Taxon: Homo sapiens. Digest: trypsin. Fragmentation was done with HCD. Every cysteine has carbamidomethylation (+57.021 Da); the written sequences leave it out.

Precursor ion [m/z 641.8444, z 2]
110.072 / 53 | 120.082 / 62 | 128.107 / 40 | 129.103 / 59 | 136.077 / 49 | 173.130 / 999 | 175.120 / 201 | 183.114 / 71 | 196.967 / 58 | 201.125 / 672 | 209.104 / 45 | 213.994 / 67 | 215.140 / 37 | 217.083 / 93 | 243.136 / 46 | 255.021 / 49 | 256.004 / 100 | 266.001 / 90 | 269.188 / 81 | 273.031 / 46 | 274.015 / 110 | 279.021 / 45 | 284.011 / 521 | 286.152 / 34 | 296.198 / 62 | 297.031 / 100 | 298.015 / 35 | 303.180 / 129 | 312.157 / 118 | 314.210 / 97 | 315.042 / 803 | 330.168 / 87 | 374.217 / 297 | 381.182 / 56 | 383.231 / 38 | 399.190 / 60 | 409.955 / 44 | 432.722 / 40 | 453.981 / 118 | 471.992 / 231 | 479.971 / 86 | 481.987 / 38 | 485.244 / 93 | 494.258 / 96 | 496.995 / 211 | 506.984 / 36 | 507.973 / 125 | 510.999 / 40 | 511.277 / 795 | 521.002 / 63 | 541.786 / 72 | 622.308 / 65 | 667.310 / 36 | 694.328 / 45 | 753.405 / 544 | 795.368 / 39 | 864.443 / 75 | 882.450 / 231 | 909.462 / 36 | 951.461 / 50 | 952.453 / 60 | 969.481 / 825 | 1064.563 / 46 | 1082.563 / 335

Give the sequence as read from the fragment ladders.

The neutral mass is 1281.674 Da for the 2+ precursor at m/z 641.8444.

The y series goes from the C-terminus, and its starting value is water plus a proton (19.018):
y1 175.120: +156.102 = R
y2 303.180: +128.060 = Q
y3 374.217: +71.037 = A
y4 511.277: +137.060 = H
y6 753.405: +242.128 = a gap, perhaps E + L/I, or K + N
y7 882.450: +129.045 = E
y8 969.481: +87.031 = S
y9 1082.563: +113.082 = L/I
Difference between MH+ and the last y ion: 200.12 = a gap, perhaps L/I + S, or T + V

The b series is read from the N-terminus and starts from a proton (1.007):
b2 201.125: +200.118 = a gap, perhaps L/I + S, or T + V
b3 314.210: +113.085 = L/I

Reading, N- to C-terminus: [gap 200.118]LSE[gap 242.128]HAQR (unresolved stretches are given as masses). Mass does not tell L from I, so L stands for either.

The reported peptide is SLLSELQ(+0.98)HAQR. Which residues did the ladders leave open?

200.118 Da is SL, whose residues add up to 200.116.
242.128 Da is LQ(+0.98), whose residues add up to 242.127.
Peptide mass: 1281.668 Da (calculated).

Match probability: 0.99
Ions assigned: 175.120 is y1, 303.180 is y2, 374.217 is y3, 511.277 is y4, 753.405 is y6, 882.450 is y7, 969.481 is y8, 485.244 is y8++, 1082.563 is y9, 541.786 is y9++, 201.125 is b2, 314.210 is b3, 286.152 is y2-NH3, 864.443 is y7-H2O, 432.722 is y7-H2O++, 952.453 is y8-NH3, 1064.563 is y9-H2O, 183.114 is b2-H2O, 296.198 is b3-H2O, 383.231 is b4-H2O, 173.130 is a2, 209.104 is internal-HA, 215.140 is internal-EL-CO, 217.083 is internal-SE, 243.136 is internal-EL, 312.157 is internal-LSE-H2O, 330.168 is internal-LSE, 110.072 is imm. H